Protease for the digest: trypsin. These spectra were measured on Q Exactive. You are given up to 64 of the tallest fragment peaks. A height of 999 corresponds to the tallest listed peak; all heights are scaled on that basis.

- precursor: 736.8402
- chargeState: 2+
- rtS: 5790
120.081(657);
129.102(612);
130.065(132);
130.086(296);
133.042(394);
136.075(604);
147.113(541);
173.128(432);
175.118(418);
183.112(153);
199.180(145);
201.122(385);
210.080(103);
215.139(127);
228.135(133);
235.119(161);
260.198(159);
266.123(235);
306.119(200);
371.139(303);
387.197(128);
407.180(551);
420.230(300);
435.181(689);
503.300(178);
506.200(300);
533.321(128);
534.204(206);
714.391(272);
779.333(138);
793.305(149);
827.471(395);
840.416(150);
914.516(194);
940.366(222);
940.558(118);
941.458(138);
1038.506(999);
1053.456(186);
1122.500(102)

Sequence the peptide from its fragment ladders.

Taking the precursor at m/z 736.8402 with its charge of 2+, we get a neutral mass of 1471.666 Da.

y ions read from the C-terminal end; the starting point is water plus a proton (19.018):
y1 147.113: +128.095 = K
y2 260.198: +113.085 = L/I
y3 420.230: +160.032 = C(+57.02)
y4 533.321: +113.091 = L/I
y6 840.416: +307.095 = a gap consistent with C(+57.02) + F
y7 941.458: +101.042 = T
y8 1038.506: +97.048 = P
From the final y ion to the whole peptide (MH+): 434.17 = a stretch that the mass alone does not identify

In the b series, reading runs from the N-terminus and begins at a proton (1.007):
b? 435.181: +434.174 = a stretch that the mass alone does not identify
b? 793.305: +358.124 = a stretch that the mass alone does not identify
b? 940.366: +147.061 = F
b? 1053.456: +113.090 = L/I
Spacing between the final b ion and MH+ minus water: 401.21 = a stretch that the mass alone does not identify

The complement of y 840.416 lies 160.04 from b 793.305: C(+57.02)

What the steps support is (434.174 Da)PTC[+57.0215]FLC[+57.0215]LK; they leave the rest open. Leu and Ile weigh the same, so both are written L.

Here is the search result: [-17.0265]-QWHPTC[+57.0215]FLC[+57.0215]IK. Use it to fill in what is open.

Gap 434.174 -> [-17.0265]-QWH (434.170)
The peptide's calculated mass is 1471.674 Da.

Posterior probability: 0.99
Assignments: 120.081 F immonium, 129.102 y1-H2O, 130.086 y1-NH3, 133.042 C(cam) immonium, 147.113 y1, 235.119 int(HP), 260.198 y2, 407.180 a3, 420.230 y3, 435.181 b3, 533.321 y4, 793.305 b6, 840.416 y6, 940.366 b7, 941.458 y7, 1038.506 y8, 1053.456 b8